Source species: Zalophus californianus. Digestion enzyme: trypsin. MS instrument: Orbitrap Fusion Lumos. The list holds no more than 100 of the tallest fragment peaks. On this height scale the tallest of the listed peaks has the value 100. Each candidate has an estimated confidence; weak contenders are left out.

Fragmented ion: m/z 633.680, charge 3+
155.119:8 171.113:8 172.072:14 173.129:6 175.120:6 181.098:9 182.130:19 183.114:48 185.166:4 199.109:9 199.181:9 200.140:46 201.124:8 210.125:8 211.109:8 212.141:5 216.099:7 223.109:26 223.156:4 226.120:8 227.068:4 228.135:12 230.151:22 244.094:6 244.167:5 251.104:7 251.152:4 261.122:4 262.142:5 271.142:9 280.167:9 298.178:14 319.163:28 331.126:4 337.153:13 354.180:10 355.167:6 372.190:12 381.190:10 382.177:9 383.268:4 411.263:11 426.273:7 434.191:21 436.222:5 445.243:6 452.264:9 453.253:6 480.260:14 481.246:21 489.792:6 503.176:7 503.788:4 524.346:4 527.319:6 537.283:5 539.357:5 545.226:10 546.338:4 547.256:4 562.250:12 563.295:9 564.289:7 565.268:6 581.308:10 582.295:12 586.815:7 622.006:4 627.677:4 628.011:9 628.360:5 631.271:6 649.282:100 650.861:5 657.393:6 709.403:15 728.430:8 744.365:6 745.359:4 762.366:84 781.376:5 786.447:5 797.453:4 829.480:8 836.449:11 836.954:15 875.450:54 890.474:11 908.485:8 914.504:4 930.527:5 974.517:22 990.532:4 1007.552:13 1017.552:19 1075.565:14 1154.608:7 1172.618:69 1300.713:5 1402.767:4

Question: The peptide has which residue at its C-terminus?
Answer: K, that is, lysine.

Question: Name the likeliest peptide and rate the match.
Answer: QVGNVTKPTVIISQDGDK
Match probability: 99%

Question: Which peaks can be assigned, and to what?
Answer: 262.14 = y2, 319.16 = y3, 434.19 = y4, 562.25 = y5, 649.28 = y6, 762.37 = y7, 875.45 = y8, 974.52 = y9, 1075.57 = y10, 1172.62 = y11, 586.82 = y11 2+, 1300.71 = y12, 650.86 = y12 2+, 836.45 = y16 2+, 228.14 = b2, 545.23 = y5-NH3, 631.27 = y6-H2O, 1154.61 = y11-H2O, 210.13 = b2-H2O, 211.11 = b2-NH3, 381.19 = b4-H2O, 382.18 = b4-NH3, 480.26 = b5-H2O, 481.25 = b5-NH3, 581.31 = b6-H2O, 582.30 = b6-NH3, 709.40 = b7-H2O, 908.49 = b9-NH3, 1007.55 = b10-NH3, 503.79 = b10-H2O 2+, 200.14 = a2, 627.68 = parent-H2O 3+, 628.01 = parent-NH3 3+, 171.11 = int. PT-CO, 172.07 = int. GN, 173.13 = int. VT-CO, 181.10 = int. PT-H2O, 183.11 = int. VT-H2O, 199.11 = int. PT, 201.12 = int. VT, 212.14 = int. TK-H2O, 216.10 = int. SQ, 230.15 = int. TK, 244.09 = int. QD, 271.14 = int. VGN, 280.17 = int. PTV-H2O, 298.18 = int. PTV, 331.13 = int. SQD, 372.19 = int. GNVT, 411.26 = int. PTVI, 426.27 = int. VTKP, 524.35 = int. PTVII, 836.95 = y16 2+ 13C